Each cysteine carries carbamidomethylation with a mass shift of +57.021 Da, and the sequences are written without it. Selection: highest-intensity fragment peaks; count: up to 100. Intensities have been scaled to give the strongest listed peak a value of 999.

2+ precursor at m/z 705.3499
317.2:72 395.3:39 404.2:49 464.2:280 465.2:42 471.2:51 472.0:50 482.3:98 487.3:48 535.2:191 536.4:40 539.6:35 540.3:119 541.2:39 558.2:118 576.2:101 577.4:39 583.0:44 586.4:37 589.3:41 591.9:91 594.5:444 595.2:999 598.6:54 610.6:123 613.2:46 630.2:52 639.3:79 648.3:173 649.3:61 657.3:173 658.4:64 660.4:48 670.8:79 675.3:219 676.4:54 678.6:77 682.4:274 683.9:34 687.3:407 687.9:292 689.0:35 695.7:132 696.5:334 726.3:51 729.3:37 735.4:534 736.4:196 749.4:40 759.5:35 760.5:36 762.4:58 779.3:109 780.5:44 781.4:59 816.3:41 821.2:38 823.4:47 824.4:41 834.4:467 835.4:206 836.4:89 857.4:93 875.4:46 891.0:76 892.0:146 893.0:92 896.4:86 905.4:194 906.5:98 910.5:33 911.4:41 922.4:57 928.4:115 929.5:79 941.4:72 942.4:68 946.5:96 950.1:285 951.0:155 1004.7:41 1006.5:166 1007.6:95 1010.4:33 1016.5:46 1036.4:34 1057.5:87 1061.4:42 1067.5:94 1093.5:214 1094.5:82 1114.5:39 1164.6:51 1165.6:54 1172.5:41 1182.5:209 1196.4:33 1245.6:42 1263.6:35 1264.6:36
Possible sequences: {"SSAASTAVSIADAMK": 0.99}
Explained intensity: 43%; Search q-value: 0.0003; Measured neutral mass: 1408.685 Da
Peak identities:
  735.4 y(7)
  834.4 y(8)
  696.5 prec-H2O++
  464.2 y(4)
  675.3 b(8)
  1093.5 y(11)
  835.4 y(8) M+1
  736.4 y(7) M+1
  905.4 y(9)
  535.2 y(5)
  648.3 y(6)
  657.3 b(8)-H2O
  1006.5 y(10)
  558.2 b(7)-H2O
  928.4 b(11)-H2O
  576.2 b(7)
  906.5 y(9) M+1
  946.5 b(11)
  1007.6 y(10) M+1
  857.4 b(10)-H2O
  1094.5 y(11) M+1
  929.5 b(11)-H2O M+1
  317.2 b(4)
  658.4 b(8)-H2O M+1
  649.3 y(6) M+1
  762.4 b(9)
  676.4 b(8) M+1
  1164.6 y(12)
  404.2 b(5)
  875.4 b(10)
  465.2 y(4) M+1
  1245.6 b(14)-H2O
  536.4 y(5) M+1
  1114.5 b(13)-H2O
  1263.6 b(14)

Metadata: The sample was taken from Ceratopteris richardii. The sample: run type: fraction series; material: frond extract; extract: native extract, size exclusion chromatography. The protease used was trypsin. Spectrometer: Orbitrap Fusion. Fragment m/z values are accurate only to about 0.5.